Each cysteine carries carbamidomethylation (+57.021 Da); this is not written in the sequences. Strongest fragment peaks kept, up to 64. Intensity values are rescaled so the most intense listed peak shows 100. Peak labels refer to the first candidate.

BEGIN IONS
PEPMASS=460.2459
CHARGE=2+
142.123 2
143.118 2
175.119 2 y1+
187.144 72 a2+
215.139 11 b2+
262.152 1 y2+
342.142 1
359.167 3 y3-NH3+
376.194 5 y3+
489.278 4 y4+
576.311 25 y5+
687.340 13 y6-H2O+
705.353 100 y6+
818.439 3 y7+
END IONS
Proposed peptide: TIESINSR
Match confidence: 99%
PTMs: none | Molecular formula: C37H66N12O15 | Calculated monoisotopic mass: 918.4771 Da | Intensity explained: 98% | Backbone bonds with an ion: 7 of 7 | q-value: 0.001 | Precursor neutral mass: 918.477 Da | Residues whose order the peaks leave open: none

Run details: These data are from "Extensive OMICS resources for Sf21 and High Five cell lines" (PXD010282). Organisms in this study: Spodoptera frugiperda and Trichoplusia ni. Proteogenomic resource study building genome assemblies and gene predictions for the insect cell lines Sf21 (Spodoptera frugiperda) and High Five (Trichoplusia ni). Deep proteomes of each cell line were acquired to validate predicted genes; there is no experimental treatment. Experimental condition: strain: High Five; material: cells; extract: tryptic peptides, high pH reversed-phase prefractionated; method: MaxQuant Andromeda peak list, HCD FTMS. Proteolysis: trypsin. Fragment m/z values are singly charged equivalents where a charge could be assigned, and as recorded otherwise.